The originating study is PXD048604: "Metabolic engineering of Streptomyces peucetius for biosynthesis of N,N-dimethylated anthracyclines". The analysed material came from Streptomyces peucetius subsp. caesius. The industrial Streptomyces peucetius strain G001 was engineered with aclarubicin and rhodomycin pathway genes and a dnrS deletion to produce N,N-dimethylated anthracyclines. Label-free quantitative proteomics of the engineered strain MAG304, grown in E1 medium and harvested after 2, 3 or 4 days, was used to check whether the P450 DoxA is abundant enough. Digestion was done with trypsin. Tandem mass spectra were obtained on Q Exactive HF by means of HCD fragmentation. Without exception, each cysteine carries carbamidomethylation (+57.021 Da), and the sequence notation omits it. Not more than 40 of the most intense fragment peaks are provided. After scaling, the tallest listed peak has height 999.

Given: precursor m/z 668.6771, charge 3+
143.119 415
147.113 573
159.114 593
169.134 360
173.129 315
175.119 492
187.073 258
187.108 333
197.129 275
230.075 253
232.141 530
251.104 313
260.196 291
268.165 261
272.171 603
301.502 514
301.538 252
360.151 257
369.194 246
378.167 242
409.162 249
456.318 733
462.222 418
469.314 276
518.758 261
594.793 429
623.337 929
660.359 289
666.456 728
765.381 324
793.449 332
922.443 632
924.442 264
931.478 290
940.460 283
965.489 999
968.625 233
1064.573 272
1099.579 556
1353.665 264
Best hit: VSVLDHGMTVGDGIFETVK
Confidence: good
Modified residues: none
Formula: C88H142N22O29S
Calculated mass: 2003.0034 Da
Error: +3.0 ppm
Bond coverage: 7 of 18
From protein: aminodeoxychorismate lyase (OGH68_06375, A0ABY6I2S6)
Position in protein: 17-35
Species: Streptomyces peucetius
Order taken from the database: V1-S2, V3-H6, G7-T9, G11-D12, G13-I14, F15-V18
Peak annotations: 147.113 is y1 | 159.114 is a2 | 187.108 is b2 | 230.075 is GDG internal | 268.165 is b3-18 | 378.167 is FET internal | 623.337 is y5 | 793.449 is y7 | 922.443 is b9-18 | 940.460 is b9 | 965.489 is y9 | 1064.573 is y10 | 1353.665 is y13